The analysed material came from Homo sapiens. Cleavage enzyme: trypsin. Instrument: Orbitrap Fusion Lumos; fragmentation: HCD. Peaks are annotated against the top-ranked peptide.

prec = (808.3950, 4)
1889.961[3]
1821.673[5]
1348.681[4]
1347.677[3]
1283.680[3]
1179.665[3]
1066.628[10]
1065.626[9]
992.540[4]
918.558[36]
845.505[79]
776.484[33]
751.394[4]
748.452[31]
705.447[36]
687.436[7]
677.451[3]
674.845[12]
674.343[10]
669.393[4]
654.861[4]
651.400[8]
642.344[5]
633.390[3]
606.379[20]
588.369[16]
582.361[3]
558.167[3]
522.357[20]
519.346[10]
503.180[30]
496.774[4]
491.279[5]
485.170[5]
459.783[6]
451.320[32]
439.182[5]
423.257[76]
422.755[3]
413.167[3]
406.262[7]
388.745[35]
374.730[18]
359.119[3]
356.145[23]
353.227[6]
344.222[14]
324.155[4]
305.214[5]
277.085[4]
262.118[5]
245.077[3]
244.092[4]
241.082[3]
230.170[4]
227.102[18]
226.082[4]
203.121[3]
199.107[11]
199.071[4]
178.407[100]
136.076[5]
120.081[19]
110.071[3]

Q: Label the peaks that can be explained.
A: 120.081 [immonium F], 199.107 [internal EP-CO], 226.082 [internal NE-H2O], 227.102 [internal EP], 244.092 [internal NE], 245.077 [internal ED], 262.118 [internal FN], 277.085 [internal EM(ox)], 305.214 [tag ion], 324.155 [internal PPE], 356.145 [internal EPE], 359.119 [internal NED], 374.730 [y_4++], 406.262 [b_1], 423.257 [y_5++], 451.320 [y_1], 496.774 [y_6++], 503.180 [internal PEEM(ox)], 519.346 [b_2], 522.357 [y_2], 588.369 [b_3-H2O], 606.379 [b_3], 633.390 [y_3-H2O], 642.344 [y_9-CH4SO++], 651.400 [y_3], 674.343 [y_9++], 674.845 [y_9++ isotope], 677.451 [a_4], 687.436 [b_4-H2O], 705.447 [b_4], 748.452 [y_4], 776.484 [b_5], 845.505 [y_5], 918.558 [b_7], 992.540 [y_6], 1065.626 [b_8], 1066.628 [b_8 isotope], 1179.665 [b_9], 1283.680 [y_9-CH4SO], 1347.677 [y_9], 1348.681 [y_9 isotope]

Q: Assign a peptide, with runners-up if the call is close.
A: (tmtpro)-TLSVAAAFNEDEDSEPEEM(ox)PPEAK(tmtpro), 99%

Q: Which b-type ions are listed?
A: b1, b2, b3, b4, b5, b7, b8 and b9.

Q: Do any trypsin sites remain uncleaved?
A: Zero missed sites.

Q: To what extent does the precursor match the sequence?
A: Since the calculated m/z is 808.3940, the error works out to +1.2 ppm.